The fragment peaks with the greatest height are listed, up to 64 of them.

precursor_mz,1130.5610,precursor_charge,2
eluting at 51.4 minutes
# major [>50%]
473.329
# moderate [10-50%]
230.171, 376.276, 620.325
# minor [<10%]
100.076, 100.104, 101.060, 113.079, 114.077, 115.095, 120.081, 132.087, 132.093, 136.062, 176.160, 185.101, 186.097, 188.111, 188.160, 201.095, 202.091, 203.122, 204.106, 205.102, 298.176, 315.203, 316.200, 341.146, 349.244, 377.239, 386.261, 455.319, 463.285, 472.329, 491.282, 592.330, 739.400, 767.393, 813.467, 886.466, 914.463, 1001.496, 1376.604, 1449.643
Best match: (+229.16)-FNEFFSQSC(+57.02)APGADPK(+229.16) (confidence 99%)
Formula: C96[13C]8H152N22[15N]2O30S
Explained intensity: 80%
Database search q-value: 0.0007
Stretches of unproven order: Q7-C9, P11-D14
Annotated peaks:
- imm(F), 120.081
- whole tag, 230.171
- internal PGAD, 341.146
- a1, 349.244
- y1, 376.276
- b1, 377.239
- y2-H2O, 455.319
- a2, 463.285
- y2, 473.329
- b2, 491.282
- a3, 592.330
- b3, 620.325
- a4, 739.400
- b4, 767.393
- y6, 813.467
- a5, 886.466
- b5, 914.463
- b6, 1001.496
- b9, 1376.604

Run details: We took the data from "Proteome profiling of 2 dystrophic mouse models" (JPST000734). Species of origin: Mus musculus. Sample details: strain: C57BL/6 background; material: tibialis anterior muscle; health: mixed: healthy and Duchenne muscular dystrophy models; multiplexed genotypes: wild type, mdx, mdx52 (3 mice each); fraction: IEF fraction 40. Protease used: trypsin. Mass spectrometer Q Exactive, fragmentation HCD.